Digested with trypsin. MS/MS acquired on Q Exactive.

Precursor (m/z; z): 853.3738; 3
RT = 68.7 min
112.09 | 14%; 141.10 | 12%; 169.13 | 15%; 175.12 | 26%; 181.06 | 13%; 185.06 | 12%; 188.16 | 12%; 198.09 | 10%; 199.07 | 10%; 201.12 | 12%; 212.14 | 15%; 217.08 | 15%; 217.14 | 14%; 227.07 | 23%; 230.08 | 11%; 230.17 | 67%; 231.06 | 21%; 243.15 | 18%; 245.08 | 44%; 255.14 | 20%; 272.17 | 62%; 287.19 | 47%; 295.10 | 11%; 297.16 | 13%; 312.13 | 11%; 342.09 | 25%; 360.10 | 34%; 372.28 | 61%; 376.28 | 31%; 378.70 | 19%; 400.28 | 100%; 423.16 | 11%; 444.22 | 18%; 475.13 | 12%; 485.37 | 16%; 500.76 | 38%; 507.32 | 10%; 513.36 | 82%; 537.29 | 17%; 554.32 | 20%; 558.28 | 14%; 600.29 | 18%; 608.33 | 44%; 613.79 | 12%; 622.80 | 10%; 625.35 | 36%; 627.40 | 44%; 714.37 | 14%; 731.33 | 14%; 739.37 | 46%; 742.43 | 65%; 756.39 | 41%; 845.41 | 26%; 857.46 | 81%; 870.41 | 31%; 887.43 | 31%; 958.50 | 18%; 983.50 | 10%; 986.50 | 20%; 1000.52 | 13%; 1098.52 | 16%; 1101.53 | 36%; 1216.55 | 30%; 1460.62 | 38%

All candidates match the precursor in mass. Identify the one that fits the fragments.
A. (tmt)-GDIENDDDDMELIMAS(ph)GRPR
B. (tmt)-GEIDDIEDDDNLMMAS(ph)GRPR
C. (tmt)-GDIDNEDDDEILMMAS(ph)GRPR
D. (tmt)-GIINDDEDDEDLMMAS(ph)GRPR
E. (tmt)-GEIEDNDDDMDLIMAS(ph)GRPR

Answer: D ((tmt)-GIINDDEDDEDLMMAS(ph)GRPR).

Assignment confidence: 0.99
Fragment annotation: 400.28 (b2) | 513.36 (b3) | 857.46 (b6) | 230.17 (tag ion) | 742.43 (b5) | 272.17 (y2) | 372.28 (a2) | 287.19 (b1) | 245.08 (internal-DE) | 627.40 (b4) | 756.39 (y7-H3PO4) | 1460.62 (b11) | 500.76 (y9-H3PO4^2+) | 1101.53 (b8) | 625.35 (y6-H3PO4) | 360.10 (internal-DDE) | 887.43 (y8-H3PO4) | 1216.55 (b9) | 175.12 (y1) | 342.09 (internal-DDE-H2O) | 227.07 (internal-DE-H2O) | 231.06 (internal-DD) | 255.14 (y2-NH3) | 986.50 (b7) | 554.32 (y5-H3PO4) | 378.70 (y7-H3PO4^2+) | 243.15 (y4^2+) | 958.50 (a7) | 444.22 (y8-H3PO4^2+) | 485.37 (a3) | 217.08 (internal-DE-CO) | 558.28 (y10-H3PO4^2+) | 112.09 (R-NH3 immonium) | 1000.52 (y9-H3PO4) | 475.13 (internal-DDED) | 230.08 (internal-ND) | 622.80 (y11-H3PO4^2+)